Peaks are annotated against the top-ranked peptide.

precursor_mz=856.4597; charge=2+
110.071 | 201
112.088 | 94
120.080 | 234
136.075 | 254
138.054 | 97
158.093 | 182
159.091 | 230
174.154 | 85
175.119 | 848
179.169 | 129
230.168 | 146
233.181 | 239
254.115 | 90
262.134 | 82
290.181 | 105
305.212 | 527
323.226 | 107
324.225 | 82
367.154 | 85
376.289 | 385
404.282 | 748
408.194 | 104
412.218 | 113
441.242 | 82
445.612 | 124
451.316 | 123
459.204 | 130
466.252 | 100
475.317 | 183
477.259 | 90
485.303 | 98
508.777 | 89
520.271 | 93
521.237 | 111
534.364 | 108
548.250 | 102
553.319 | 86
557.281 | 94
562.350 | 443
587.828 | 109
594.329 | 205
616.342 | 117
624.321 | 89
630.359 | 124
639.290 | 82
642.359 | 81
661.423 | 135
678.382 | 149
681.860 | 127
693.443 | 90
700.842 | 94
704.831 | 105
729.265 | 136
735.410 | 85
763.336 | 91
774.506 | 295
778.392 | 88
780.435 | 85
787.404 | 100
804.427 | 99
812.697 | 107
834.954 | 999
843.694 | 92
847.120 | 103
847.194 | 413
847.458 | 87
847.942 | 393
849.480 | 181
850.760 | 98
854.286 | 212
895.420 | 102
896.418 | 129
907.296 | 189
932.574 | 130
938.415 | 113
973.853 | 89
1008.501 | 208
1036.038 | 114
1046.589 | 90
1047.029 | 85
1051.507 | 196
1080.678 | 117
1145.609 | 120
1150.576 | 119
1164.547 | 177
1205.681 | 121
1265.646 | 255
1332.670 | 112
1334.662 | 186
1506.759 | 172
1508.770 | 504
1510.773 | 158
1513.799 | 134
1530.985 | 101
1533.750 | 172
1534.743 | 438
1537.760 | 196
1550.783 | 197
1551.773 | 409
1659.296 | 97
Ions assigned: {"112.09": "immonium R-17", "158.09": "y1-17", "175.12": "y1", "305.21": "whole tag", "376.29": "a1", "404.28": "b1", "475.32": "b2", "520.27": "y4", "534.36": "a3", "562.35": "b3", "661.42": "b4", "763.34": "y6-17", "774.51": "b5", "847.46": "precursor-18^2", "847.94": "precursor-17^2", "932.57": "b7", "938.42": "y8", "1051.51": "y9", "1150.58": "y10"}
Best candidate: (+304.21)-VASVLGTMEMGR(+0.98)R (confidence 90%)
Modifications: a TMTpro tag on the N-terminus and citrullination on R12
Calculated mass: 1710.9082 Da
Bond coverage: 8 of 12
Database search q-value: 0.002
Organism: Homo sapiens
Observed mass: 1710.905 Da
Residues the ladder does not order: G6-T7, M8-E9, M10-R12

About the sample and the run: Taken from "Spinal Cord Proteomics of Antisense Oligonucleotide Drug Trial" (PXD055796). Derived from Homo sapiens. The peptides result from digestion with trypsin. Instrument: Orbitrap Astral; fragmentation: HCD.